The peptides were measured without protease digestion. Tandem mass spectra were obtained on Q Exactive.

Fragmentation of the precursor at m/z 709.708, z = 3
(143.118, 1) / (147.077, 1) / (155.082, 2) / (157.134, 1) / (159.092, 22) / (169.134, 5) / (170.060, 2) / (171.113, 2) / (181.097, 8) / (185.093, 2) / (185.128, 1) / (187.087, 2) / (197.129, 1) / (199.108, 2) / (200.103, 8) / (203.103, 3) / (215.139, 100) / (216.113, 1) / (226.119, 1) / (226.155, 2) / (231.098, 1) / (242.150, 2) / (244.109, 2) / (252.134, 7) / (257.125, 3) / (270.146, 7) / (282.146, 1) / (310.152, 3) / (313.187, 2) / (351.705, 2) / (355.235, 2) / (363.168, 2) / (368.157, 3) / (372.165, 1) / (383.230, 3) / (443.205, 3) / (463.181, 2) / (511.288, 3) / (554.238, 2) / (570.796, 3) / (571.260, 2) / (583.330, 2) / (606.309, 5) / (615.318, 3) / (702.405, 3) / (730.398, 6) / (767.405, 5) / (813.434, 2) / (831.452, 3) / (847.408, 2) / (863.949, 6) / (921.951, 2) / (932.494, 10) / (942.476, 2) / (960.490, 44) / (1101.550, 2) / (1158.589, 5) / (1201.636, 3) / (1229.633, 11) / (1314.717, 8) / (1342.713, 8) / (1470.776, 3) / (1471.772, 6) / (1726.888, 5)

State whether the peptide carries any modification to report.
The answer is no.

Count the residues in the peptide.
Peptide length = 19 residues.

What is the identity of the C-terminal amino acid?
V, that is, valine.

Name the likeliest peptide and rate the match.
{"IARQNFTEPTAIQAQGWPV": "99%"}

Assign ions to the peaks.
157.134  a2
159.092  imm W
171.113  int. PT-CO
181.097  int. PT-H2O
185.128  b2
197.129  y2-H2O
199.108  int. PT
200.103  int. QA
203.103  int. TE-CO
215.139  y2
216.113  int. GW-CO
231.098  int. TE
242.150  int. IQ
244.109  int. GW
252.134  int. PTA-H2O
257.125  int. AQG
270.146  int. PTA
313.187  int. AIQ
363.168  int. NFT
372.165  int. QGW
383.230  int. PTAI
443.205  int. AQGW
511.288  int. PTAIQ
570.796  b10-H2O(2+)
583.330  b5
606.309  b11-H2O(2+)
615.318  b11(2+)
702.405  a6
730.398  b6
813.434  b7-H2O
831.452  b7
863.949  b16(2+)
932.494  a8
942.476  b8-H2O
960.490  b8
1158.589  b10
1201.636  a11
1229.633  b11
1314.717  a12
1342.713  b12
1470.776  b13
1726.888  b16

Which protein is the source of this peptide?
Probable ATP-dependent RNA helicase DDX5 (Ddx5, Q61656, Mus musculus), residues 109 to 127 (other genes whose proteins hold it: 1).